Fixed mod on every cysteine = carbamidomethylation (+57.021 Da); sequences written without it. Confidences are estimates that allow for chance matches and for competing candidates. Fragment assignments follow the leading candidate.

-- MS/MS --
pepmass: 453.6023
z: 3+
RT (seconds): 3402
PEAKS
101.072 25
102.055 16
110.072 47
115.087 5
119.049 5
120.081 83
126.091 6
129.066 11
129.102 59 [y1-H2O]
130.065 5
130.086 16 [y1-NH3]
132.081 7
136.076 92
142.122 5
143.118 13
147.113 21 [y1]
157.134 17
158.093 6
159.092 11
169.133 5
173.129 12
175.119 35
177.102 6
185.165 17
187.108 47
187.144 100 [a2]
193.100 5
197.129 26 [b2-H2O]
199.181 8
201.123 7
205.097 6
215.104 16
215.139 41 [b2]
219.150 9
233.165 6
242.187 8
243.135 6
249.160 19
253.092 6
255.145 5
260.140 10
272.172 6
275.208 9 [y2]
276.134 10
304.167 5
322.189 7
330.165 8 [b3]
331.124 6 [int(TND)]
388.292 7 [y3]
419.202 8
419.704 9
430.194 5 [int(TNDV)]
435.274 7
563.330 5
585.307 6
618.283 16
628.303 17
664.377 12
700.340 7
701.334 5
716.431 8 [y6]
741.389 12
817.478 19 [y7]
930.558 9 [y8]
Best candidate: TLDVITNDVLKK
Certainty: 0.99
Modifications: none
Monoisotopic mass: 1357.7817 Da
Precursor error: +2.5 ppm
Bonds covered: 8 of 11
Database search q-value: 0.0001
Protein match: fructose-bisphosphatase (PANT1444_LOCUS8396, A0A7S0HLS7)
Species: Phaeocystis antarctica
Order not shown by the fragments: T1-L2, N7-V9

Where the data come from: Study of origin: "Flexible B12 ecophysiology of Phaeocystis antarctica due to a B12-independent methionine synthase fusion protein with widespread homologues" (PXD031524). The material is from Phaeocystis antarctica. The peptides come from proteins digested with trypsin. The mass spectrometer used for acquisition was Q Exactive.